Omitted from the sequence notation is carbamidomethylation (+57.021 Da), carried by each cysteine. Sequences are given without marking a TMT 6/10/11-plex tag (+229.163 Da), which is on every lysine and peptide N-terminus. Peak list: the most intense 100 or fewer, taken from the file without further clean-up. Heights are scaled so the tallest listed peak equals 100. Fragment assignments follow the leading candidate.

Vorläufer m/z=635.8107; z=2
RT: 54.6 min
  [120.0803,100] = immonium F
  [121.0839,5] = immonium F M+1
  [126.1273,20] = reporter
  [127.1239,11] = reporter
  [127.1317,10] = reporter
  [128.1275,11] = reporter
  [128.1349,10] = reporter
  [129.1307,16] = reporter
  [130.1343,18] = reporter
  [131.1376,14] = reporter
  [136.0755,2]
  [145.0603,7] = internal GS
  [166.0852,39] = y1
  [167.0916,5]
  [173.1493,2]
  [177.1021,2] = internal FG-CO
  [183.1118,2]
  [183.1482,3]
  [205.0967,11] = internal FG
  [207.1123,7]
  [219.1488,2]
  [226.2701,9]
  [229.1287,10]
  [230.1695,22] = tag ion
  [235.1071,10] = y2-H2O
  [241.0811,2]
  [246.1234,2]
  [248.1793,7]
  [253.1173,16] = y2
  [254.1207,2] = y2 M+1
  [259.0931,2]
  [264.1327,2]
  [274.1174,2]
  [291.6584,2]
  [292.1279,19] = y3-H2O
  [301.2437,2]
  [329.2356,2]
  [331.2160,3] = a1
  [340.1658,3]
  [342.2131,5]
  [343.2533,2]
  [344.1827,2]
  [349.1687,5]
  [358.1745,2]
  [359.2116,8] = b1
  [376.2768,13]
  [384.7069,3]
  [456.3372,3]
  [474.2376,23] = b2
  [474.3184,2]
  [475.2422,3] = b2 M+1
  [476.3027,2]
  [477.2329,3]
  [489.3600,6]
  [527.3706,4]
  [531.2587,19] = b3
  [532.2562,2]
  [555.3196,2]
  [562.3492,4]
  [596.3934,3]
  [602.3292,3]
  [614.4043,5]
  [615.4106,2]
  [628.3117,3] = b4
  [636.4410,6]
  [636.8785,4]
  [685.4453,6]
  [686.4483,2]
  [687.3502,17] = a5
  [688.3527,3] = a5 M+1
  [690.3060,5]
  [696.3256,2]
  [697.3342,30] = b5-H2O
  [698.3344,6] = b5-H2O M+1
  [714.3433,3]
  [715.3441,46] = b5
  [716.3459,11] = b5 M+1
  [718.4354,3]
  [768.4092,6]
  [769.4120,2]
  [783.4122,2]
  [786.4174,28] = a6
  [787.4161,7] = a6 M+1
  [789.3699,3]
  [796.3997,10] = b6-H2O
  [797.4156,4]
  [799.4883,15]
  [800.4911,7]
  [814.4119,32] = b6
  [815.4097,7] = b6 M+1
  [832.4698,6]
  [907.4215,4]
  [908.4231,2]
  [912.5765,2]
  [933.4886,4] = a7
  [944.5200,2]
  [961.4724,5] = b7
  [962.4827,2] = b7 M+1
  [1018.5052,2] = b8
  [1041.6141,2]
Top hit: EDGPSVFGSF, very high, 99%
Chemical formula: C55[13C]4H84N11[15N]O19
Error: -0.9 ppm
Cleavages seen: 9 of 9
From protein: Leucine-rich PPR motif-containing protein, mitochondrial (LRPPRC, P42704)
Residues: 366-375
Termini: one end was not made by the enzyme
Order taken from the database: none

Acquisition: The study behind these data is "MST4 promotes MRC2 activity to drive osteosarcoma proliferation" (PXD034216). Source species: Homo sapiens. Sample conditions: strain: SaOS-2; material: osteosarcoma cells; tmt mix: MST4 overexpression and empty vector control, three replicates each. The digestion used trypsin. How were the spectra acquired? On Orbitrap Fusion, using HCD.